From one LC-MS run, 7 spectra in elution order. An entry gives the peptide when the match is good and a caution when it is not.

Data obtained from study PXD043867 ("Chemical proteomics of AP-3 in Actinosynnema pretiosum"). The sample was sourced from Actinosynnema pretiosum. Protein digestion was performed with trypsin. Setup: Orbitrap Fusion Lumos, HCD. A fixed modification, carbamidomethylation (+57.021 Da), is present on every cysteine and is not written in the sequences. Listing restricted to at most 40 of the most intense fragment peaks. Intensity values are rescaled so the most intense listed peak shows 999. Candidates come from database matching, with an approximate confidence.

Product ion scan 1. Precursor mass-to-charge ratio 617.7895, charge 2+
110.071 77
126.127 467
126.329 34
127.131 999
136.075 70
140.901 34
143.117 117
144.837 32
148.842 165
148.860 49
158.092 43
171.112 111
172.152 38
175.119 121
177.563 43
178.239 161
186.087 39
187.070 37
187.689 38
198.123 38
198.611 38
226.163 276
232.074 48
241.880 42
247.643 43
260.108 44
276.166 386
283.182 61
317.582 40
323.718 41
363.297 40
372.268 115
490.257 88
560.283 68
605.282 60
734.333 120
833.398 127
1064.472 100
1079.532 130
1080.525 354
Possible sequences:
  AVACVEDVDTR [probable, 95%]
Modified residues: only the fixed ones; Calculated monoisotopic mass: 1233.5660 Da; Bonds covered: 7 of 10; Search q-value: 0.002
Annotation: 143.117 = a2+; 158.092 = y1-NH3+; 171.112 = b2+; 175.119 = y1+; 276.166 = y2+; 490.257 = y4+; 605.282 = y5+; 734.333 = y6+; 833.398 = y7+; 1064.472 = y9+

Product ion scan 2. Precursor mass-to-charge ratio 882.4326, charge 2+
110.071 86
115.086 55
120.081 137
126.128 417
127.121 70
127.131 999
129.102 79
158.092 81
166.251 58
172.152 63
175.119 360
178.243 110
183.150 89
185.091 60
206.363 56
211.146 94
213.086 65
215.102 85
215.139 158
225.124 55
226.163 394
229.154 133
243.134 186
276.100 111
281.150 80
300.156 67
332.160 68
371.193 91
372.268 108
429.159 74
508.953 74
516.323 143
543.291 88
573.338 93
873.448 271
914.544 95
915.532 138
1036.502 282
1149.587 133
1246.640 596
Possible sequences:
  LEAGM(+15.99)PLYGNELGLDR [probable, 95%]
Modified residues: oxidation on M5; Calculated monoisotopic mass: 1762.8560 Da; Bonds covered: 8 of 15; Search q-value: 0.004
Annotation: 158.092 = y1-NH3+; 175.119 = y1+; 215.139 = a2+; 225.124 = b2-H2O+; 243.134 = b2+; 276.100 = AGM(+15.99) internal; 300.156 = ELG internal; 371.193 = b4+; 573.338 = y5+; 873.448 = y8+; 1036.502 = y9+; 1149.587 = y10+; 1246.640 = y11+

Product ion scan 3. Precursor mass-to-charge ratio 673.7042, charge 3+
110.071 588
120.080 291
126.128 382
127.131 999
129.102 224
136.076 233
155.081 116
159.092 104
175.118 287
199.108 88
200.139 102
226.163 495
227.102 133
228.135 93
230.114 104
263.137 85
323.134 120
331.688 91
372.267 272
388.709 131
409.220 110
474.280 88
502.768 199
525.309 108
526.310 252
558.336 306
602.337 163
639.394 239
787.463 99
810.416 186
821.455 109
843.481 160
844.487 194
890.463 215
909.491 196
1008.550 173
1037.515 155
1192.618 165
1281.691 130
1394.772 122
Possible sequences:
  SGPGVQVLSSVVVHDLGVNR [probable, 90%]
Modified residues: none; Calculated monoisotopic mass: 2018.0909 Da; Bonds covered: 7 of 19; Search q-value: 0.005
Annotation: 110.071 = H immonium; 175.118 = y1+; 558.336 = y5+; 810.416 = y7+; 909.491 = y8+; 1008.550 = y9+; 1281.691 = y12+; 1394.772 = y13+

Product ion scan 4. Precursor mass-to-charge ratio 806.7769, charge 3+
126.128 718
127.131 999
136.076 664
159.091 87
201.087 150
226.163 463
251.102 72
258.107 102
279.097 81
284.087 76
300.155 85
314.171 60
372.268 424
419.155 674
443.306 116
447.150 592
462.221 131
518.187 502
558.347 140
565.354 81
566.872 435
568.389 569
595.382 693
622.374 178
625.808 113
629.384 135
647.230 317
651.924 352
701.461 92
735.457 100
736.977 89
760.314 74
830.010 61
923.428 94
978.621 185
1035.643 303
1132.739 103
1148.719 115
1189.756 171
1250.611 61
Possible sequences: unidentified

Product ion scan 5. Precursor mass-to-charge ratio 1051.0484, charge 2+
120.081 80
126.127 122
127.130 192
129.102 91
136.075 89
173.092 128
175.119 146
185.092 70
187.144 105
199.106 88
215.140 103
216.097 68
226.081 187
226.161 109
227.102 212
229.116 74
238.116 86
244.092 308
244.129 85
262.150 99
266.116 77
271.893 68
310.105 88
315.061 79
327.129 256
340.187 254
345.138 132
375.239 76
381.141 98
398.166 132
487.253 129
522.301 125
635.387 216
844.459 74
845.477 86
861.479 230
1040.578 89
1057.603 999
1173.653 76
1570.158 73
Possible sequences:
  NETAATLDLDPVPELFISR [secure, 98%]
Modified residues: none; Calculated monoisotopic mass: 2100.0739 Da; Bonds covered: 9 of 18; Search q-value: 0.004
Annotation: 120.081 = F immonium; 173.092 = TA internal; 175.119 = y1+; 187.144 = TL-CO internal; 199.106 = PE-CO internal; 215.140 = TL internal; 216.097 = a2+; 226.081 = b2-H2O+; 227.102 = PE internal; 229.116 = LD internal; 244.092 = b2+; 244.129 = TAA internal; 262.150 = y2+; 327.129 = b3-H2O+; 340.187 = PEL internal; 345.138 = b3+; 375.239 = y3+; 398.166 = b4-H2O+; 487.253 = PELF internal; 522.301 = y4+; 635.387 = y5+; 844.459 = y7-NH3+; 861.479 = y7+; 1040.578 = y9-NH3+; 1057.603 = y9+

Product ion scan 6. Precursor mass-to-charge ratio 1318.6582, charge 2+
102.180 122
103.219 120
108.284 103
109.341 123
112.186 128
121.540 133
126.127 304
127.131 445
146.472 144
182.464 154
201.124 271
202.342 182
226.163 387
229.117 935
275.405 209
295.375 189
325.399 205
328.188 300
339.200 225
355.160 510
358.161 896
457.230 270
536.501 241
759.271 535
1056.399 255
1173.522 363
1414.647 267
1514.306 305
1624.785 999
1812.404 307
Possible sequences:
  VEEVLDVEVPLGALPEQAEEWER [probable, 90%]
Modified residues: none; Calculated monoisotopic mass: 2635.3017 Da; Bonds covered: 6 of 22; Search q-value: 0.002
Annotation: 201.124 = a2+; 229.117 = b2+; 328.188 = VLD internal; 339.200 = PLGA internal; 355.160 = PEQ internal; 358.161 = b3+; 457.230 = b4+; 1173.522 = y9+; 1414.647 = y12+; 1624.785 = y14+

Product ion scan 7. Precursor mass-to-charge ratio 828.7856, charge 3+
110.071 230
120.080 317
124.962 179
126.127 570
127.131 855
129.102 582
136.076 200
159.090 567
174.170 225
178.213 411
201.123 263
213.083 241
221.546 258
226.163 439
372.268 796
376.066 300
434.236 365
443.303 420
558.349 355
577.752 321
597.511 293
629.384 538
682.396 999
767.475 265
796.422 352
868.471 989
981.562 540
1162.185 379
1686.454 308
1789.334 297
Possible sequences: no reliable match